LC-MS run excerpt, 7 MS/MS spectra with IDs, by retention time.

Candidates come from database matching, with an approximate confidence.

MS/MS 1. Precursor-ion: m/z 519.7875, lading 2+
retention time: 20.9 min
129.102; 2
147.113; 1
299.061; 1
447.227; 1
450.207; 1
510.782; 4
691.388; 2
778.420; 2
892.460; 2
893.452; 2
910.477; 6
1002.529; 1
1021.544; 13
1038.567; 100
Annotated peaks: 129.102 [y1-18]; 147.113 [y1]; 510.782 [parent-18^2]; 691.388 [b6]; 778.420 [b7]; 892.460 [b8]; 1038.567 [parent]
First choice: RTSKAFSNK [very likely, 90%]

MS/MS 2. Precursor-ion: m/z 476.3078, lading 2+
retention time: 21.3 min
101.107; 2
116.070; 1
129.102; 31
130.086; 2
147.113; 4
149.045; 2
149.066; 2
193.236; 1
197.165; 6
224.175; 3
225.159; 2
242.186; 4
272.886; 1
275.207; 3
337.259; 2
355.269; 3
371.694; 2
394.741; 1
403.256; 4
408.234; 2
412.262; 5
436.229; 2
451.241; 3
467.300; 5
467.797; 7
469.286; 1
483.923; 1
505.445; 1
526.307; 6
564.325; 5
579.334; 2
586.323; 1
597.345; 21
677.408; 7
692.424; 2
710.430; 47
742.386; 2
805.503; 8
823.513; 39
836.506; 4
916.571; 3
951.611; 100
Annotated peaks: 101.107 [a1]; 129.102 [y1-18]; 130.086 [y1-17]; 147.113 [y1]; 224.175 [b2-18]; 225.159 [b2-17]; 242.186 [b2]; 275.207 [y2]; 337.259 [b3-18]; 355.269 [b3]; 394.741 [b8-17^2]; 403.256 [b8^2]; 412.262 [y3]; 467.300 [parent-18^2]; 467.797 [parent-17^2]; 469.286 [y4]; 526.307 [y5]; 597.345 [y6]; 677.408 [b7]; 710.430 [y7]; 805.503 [b8]; 823.513 [y8]; 951.611 [parent]
First choice: KLLAGGHKK [near certain, 99%]

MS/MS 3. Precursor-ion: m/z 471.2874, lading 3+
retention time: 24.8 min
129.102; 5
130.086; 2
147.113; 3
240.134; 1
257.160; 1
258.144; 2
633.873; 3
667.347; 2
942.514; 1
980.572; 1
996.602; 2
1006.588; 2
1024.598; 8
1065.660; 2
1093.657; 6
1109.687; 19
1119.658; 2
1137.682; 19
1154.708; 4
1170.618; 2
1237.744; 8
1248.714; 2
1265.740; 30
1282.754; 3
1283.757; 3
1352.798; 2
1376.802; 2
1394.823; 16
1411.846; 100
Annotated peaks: 129.102 [y1-18]; 130.086 [y1-17]; 147.113 [y1]; 257.160 [y2-18]; 258.144 [y2-17]; 996.602 [a9]; 1006.588 [b9-18]; 1024.598 [b9]; 1109.687 [a10]; 1119.658 [b10-18]; 1137.682 [b10]; 1237.744 [y11-18]; 1248.714 [b11-17]; 1265.740 [b11]; 1411.846 [parent]
First choice: RIKAPSRNTIQK [very likely, 90%]

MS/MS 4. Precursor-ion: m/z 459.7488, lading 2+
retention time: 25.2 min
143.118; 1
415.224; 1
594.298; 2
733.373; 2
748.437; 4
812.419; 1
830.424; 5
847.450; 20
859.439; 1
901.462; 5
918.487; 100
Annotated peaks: 415.224 [b8^2]; 594.298 [y6]; 733.373 [y7-17]; 812.419 [b8-17]; 830.424 [y8-17]; 847.450 [y8]; 918.487 [parent]
First choice: APRFGGSRA [very likely, 90%]

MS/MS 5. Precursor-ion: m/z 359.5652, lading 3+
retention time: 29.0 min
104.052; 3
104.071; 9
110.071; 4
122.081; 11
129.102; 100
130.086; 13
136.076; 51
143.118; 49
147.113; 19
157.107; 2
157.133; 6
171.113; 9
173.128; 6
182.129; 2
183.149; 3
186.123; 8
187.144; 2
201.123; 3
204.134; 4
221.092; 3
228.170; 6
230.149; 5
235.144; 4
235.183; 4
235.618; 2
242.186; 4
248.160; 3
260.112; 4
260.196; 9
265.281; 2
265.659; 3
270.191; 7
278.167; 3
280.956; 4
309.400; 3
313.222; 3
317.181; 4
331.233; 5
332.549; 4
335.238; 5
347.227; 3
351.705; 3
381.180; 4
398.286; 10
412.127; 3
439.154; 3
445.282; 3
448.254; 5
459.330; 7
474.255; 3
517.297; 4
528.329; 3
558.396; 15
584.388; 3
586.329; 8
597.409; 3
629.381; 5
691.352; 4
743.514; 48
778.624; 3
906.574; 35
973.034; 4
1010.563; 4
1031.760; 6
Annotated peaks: 129.102 [y1-18]; 130.086 [y1-17]; 136.076 [Y immonium]; 143.118 [a2]; 147.113 [y1]; 171.113 [b2]; 186.123 [int GK]; 221.092 [int YG]; 228.170 [int KV]; 242.186 [y2-18]; 260.196 [y2]; 313.222 [y3-18]; 331.233 [y3]; 335.238 [y6-17^2]; 445.282 [y8-17^2]; 448.254 [int VYGK]; 459.330 [y4]; 558.396 [y5]; 743.514 [y7]; 906.574 [y8]
First choice: AVYGKVKALK [near certain, 99%]

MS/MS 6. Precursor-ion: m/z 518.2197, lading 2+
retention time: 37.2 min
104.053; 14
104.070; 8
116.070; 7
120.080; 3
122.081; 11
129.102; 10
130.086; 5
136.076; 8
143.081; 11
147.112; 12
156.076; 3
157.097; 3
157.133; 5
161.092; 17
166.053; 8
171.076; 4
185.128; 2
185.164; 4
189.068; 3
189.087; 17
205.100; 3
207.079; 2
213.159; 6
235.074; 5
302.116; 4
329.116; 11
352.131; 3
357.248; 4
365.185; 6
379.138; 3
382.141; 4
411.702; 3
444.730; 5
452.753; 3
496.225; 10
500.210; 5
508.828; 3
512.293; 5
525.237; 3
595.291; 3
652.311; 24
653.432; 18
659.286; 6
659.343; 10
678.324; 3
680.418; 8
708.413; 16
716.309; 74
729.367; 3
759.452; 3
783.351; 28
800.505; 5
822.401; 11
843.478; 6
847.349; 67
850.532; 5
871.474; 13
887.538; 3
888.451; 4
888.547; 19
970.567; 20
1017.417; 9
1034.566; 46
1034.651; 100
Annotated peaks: 104.053 [M immonium]; 129.102 [y1-18]; 130.086 [y1-17]; 136.076 [Y immonium]; 147.112 [y1]; 161.092 [a2]; 171.076 [b2-18]; 189.087 [b2]; 302.116 [b3-18]; 352.131 [int MGY]; 365.185 [y3]; 496.225 [y4]; 595.291 [y5-64]; 652.311 [y6-64]; 659.286 [y5]; 716.309 [y6]; 783.351 [y7-64]; 847.349 [y7]
First choice: STMGYMM[+15.9949]AK [very likely, 95%]

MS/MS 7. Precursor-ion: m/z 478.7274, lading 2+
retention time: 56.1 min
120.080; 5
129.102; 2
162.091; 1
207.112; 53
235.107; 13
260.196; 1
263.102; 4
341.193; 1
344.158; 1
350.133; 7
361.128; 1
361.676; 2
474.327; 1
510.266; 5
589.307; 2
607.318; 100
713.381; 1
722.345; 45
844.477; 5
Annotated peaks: 120.080 [F immonium]; 207.112 [a2]; 235.107 [b2]; 263.102 [int FD]; 341.193 [int PSR]; 350.133 [b3]; 361.676 [y6^2]; 510.266 [y4]; 589.307 [y5-18]; 607.318 [y5]; 722.345 [y6]
First choice: SFDPSRTF [very likely, 90%]

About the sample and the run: Species of origin: Homo sapiens. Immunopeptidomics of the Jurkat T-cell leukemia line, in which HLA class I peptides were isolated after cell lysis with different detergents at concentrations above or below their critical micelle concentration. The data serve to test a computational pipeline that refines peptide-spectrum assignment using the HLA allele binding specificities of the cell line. Conditions of this sample: strain: Jurkat; material: cells; health: T-cell acute lymphoblastic leukemia; treatment: lysis with sodium deoxycholate; dose: 0.25% (w/v); extract: HLA class I immunoprecipitation (W6/32); fraction: pooled odd fractions. The peptides went into the measurement without being digested by a protease. Analysis was carried out on Orbitrap Fusion Lumos.